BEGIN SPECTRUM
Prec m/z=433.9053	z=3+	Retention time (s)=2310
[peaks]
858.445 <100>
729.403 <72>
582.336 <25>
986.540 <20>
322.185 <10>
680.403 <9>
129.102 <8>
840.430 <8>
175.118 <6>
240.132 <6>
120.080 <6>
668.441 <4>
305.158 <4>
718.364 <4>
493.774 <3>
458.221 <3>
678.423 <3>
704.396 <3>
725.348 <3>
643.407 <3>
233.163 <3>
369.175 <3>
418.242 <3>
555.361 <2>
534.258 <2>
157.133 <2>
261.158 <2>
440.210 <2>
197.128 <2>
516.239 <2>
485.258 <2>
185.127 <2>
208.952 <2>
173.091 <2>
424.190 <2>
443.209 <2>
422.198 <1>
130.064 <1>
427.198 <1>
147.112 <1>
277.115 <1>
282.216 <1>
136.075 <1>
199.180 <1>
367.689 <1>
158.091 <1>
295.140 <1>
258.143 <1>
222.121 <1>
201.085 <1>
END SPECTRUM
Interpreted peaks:
ion	m/z
immonium F	120.08
a2+	157.13
y1-NH3+	158.09
internal AE-CO	173.09
y1+	175.12
b2+	185.13
internal AE	201.09
internal FL-CO	233.16
internal EK-H2O	240.13
internal EK	258.14
internal FL	261.16
internal EF	277.12
internal FF	295.14
y2-NH3+	305.16
y2+	322.19
y3-NH3+	418.24
internal AEKE	458.22
y7-NH3++	485.26
y7++	493.77
y4+	582.34
y5+	729.40
y6-H2O+	840.43
y6+	858.45
y7+	986.54
Possible identities: {"LAEKEFFLFR": "very strong, 99%"}
Mods: none | Calculated monoisotopic mass: 1298.7023 Da | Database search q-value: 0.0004 | Precursor neutral mass: 1298.694 Da

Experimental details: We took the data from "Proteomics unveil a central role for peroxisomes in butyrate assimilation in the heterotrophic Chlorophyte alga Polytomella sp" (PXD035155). Material from Polytomella sp. SAG 198.80 was analysed. Experimental condition: strain: SAG 198.80; material: cells; medium: HAP medium with acetate (1 gC/L); time: exponential growth phase. The proteins had been digested by trypsin. The spectra were recorded on Q Exactive HF.